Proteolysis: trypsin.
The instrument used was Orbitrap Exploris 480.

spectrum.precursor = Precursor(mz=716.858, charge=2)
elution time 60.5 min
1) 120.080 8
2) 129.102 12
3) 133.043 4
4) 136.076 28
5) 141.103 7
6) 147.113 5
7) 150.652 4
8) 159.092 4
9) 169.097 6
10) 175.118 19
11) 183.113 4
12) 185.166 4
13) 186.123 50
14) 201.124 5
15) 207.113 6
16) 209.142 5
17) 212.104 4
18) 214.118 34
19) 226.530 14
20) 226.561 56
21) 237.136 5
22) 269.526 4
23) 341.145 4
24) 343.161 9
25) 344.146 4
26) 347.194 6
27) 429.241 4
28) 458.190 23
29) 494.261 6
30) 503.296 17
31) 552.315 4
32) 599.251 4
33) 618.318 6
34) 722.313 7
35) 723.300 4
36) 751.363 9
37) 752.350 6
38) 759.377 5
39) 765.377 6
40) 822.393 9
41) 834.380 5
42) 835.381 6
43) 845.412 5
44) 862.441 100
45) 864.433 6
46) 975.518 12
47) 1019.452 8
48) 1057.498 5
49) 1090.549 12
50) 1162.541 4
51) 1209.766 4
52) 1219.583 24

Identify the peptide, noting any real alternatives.
NVEDIPFDTVQR (prob. 99%)

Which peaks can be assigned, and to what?
175.118 [y1]; 503.296 [y4]; 618.318 [y5]; 765.377 [y6]; 862.441 [y7]; 975.518 [y8]; 1090.549 [y9]; 1219.583 [y10]; 214.118 [b2]; 343.161 [b3]; 458.190 [b4]; 845.412 [y7-17]; 186.123 [a2]; 183.113 [int. TV-18]; 201.124 [int. TV]; 344.146 [int. VED]; 120.080 [imm F]

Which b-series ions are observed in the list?
b2, b3 and b4.

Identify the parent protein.
Cytochrome P450 (FOMPIDRAFT_85043, S8FI31, Fomitopsis schrenkii), residues 251 to 262.

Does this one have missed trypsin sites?
Count: 0.

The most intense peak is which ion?
The m/z 862.441 peak is y7, meaning the last 7 residues (PFDTVQR), charge 1+.